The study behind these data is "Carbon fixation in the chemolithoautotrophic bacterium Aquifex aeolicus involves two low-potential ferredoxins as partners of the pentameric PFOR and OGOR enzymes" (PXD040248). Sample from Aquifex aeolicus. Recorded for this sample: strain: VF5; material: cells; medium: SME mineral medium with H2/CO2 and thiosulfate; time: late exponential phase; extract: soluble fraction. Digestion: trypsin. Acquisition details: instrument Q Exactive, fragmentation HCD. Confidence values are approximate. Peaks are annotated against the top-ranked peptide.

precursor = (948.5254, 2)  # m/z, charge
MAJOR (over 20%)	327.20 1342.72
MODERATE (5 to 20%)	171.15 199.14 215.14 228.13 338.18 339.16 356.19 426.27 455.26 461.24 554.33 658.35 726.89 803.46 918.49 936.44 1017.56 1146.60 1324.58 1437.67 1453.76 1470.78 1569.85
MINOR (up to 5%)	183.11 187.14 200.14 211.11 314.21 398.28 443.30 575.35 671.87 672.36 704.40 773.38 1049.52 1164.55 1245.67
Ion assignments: y5 at 575.35; y6 at 704.40; y7 at 803.46; y8 at 918.49; y9 at 1017.56; y10 at 1146.60; y11 at 1245.67; y12 at 1342.72; y12 2+ at 671.87; y13 at 1470.78; y14 at 1569.85; b2 at 199.14; b3 at 327.20; b4 at 426.27; b5 at 554.33; y13-NH3 at 1453.76; y13-H2O 2+ at 726.89; a2 at 171.15; a4 at 398.28; int VQ-CO at 200.14; int VQ at 228.13; int QVQ at 356.19; int VQVQ at 455.26; y12 2+ isotope at 672.36
Sequences that fit:
1. VVQVQPVEVDVESLVTR, probability 99%
Mods: none; Formula: C83H142N22O28; Mass error: -0.1 ppm; Share of listed intensity explained: 76%; Cleavages seen: 11 of 16; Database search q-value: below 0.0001; Protein: Bacterio-opsin activator (aq_2056, O67839); Position in protein: 2-18; Protein's organism: Aquifex aeolicus; Observed mass: 1895.036 Da; Stretches of unproven order: S13-R17
Probably co-isolated: TLVM[+15.9949]IC[+57.0215]DIYDPVTGER (2+, m/z 949.45): b2 at 215.14; b3 at 314.21; b4 at 461.24; y6 at 658.35; y7 at 773.38; y8 at 936.44; y9 at 1049.52; y10 at 1164.55; y11 at 1324.58; y12 at 1437.67